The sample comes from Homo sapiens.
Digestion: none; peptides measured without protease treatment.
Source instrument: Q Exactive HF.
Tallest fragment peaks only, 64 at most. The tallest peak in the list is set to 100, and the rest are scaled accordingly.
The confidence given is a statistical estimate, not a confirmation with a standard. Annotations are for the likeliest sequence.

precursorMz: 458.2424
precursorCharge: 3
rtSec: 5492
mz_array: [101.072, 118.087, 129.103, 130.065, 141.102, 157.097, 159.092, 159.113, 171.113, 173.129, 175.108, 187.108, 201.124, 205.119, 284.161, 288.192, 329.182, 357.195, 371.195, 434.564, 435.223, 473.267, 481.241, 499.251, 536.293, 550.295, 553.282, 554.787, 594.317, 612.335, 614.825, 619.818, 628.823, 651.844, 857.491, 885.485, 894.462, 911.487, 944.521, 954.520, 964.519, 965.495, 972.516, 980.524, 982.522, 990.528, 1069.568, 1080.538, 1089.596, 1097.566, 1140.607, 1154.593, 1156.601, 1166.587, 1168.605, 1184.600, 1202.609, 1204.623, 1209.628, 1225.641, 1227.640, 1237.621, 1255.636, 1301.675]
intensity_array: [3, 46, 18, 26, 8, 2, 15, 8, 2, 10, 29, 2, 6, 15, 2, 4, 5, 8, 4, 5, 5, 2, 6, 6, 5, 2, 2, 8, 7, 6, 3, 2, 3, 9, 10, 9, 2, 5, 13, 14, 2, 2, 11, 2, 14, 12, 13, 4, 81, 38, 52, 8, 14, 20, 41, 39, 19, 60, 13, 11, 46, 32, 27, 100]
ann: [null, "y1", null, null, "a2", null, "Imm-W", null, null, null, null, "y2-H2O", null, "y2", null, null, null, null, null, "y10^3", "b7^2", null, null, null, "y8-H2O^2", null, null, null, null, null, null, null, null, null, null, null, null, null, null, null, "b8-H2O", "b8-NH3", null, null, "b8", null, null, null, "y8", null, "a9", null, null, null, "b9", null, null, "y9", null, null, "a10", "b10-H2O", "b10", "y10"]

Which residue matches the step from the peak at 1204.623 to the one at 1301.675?
The residue mass of proline (P) is 97.053, which matches the gap of 97.052.

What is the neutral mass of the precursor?
A neutral mass of 1371.705 Da follows from (m/z − 1.00728) × 3.

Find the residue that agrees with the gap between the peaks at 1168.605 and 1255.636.
The residue mass of serine (S) is 87.032, which matches the gap of 87.031.

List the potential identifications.
APDSRRWLWSV
Posterior probability: 99%